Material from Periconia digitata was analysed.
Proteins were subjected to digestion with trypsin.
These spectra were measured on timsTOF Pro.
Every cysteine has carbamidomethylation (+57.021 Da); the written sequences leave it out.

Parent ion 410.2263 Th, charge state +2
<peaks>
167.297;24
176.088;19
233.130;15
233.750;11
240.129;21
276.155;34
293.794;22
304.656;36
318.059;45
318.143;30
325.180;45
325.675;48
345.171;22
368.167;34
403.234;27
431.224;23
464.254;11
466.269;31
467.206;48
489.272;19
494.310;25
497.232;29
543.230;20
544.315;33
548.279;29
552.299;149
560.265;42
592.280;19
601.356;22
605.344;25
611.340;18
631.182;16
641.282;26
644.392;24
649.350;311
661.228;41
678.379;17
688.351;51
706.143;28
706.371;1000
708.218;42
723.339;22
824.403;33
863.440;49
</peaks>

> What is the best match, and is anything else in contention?
LGPYLEK
Estimated probability: 0.95
Close rivals: none found

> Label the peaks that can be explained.
276.155 [y2] | 318.143 [internal GPY] | 325.180 [y5²⁺] | 345.171 [y6-NH3²⁺] | 403.234 [a4] | 431.224 [b4] | 544.315 [b5] | 552.299 [y4] | 649.350 [y5] | 688.351 [y6-H2O] | 706.371 [y6]

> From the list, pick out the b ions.
b4 and b5.

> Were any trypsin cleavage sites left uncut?
Zero missed sites.

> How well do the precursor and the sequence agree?
The calculated m/z comes out at 410.2342, for an error of -19.2 ppm.

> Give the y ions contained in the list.
y2, y4, y5 and y6.